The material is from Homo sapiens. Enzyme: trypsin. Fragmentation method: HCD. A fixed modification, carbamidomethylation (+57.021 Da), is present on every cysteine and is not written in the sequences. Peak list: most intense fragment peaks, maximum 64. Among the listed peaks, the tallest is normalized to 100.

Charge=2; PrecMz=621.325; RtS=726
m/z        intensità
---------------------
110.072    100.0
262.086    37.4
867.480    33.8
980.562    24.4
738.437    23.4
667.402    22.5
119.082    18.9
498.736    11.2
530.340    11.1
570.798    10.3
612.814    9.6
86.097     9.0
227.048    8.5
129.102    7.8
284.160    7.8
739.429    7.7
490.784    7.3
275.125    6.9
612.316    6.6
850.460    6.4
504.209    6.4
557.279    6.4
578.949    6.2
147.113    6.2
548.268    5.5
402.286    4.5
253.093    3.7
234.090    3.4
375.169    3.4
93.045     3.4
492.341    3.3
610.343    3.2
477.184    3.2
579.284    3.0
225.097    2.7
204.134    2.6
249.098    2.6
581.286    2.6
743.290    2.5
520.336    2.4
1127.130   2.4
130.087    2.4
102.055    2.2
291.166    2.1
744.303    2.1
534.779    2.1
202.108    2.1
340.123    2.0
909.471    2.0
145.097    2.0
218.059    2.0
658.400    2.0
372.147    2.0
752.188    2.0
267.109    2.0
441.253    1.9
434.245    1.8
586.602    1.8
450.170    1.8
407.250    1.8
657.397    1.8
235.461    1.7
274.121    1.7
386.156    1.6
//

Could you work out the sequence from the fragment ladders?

From precursor m/z 621.325 and charge 2+, the neutral mass comes to 1240.635 Da.

Beginning at water plus a proton (19.018), read the y ions from the C-terminus:
y1 147.113: +128.095 = K
y3 402.286: +255.173 = maybe R + V; order not shown
y4 530.340: +128.054 = Q
y5 667.402: +137.062 = H
y6 738.437: +71.035 = A
y7 867.480: +129.043 = E
y8 980.562: +113.082 = L/I
Remainder from the last y ion to MH+: 261.08 = maybe C(+57.02) + T, or M(+15.99) + N; order not shown

b-ion series, N-terminus onward, starting at 1.007 (a proton):
b2 262.086: +261.079 = maybe C(+57.02) + T, or M(+15.99) + N; order not shown
b3 375.169: +113.083 = L/I
b4 504.209: +129.040 = E

Putting the steps together: [261.079 Da]LEAHQ[255.173 Da]K. This is not a full sequence. L is written for L/I.

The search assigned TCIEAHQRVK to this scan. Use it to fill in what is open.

TC(cam) accounts for the 261.079 gap (calc. 261.078).
RV accounts for the 255.173 gap (calc. 255.170).
The peptide's calculated mass is 1240.635 Da.

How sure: 0.99
Annotation:
ion	m/z
y1	147.113
y3	402.286
y4	530.340
y5	667.402
y6	738.437
y7	867.480
y7^2+	434.245
y8	980.562
y8^2+	490.784
y9^2+	570.798
b2	262.086
b3	375.169
b4	504.209
b8^2+	498.736
b9^2+	548.268
y1-18	129.102
y1-17	130.087
y7-17	850.460
a2	234.090
prec-18^2+	612.316
prec-17^2+	612.814
int(CI)	274.121
imm. L/I	86.097
imm. E	102.055
imm. H	110.072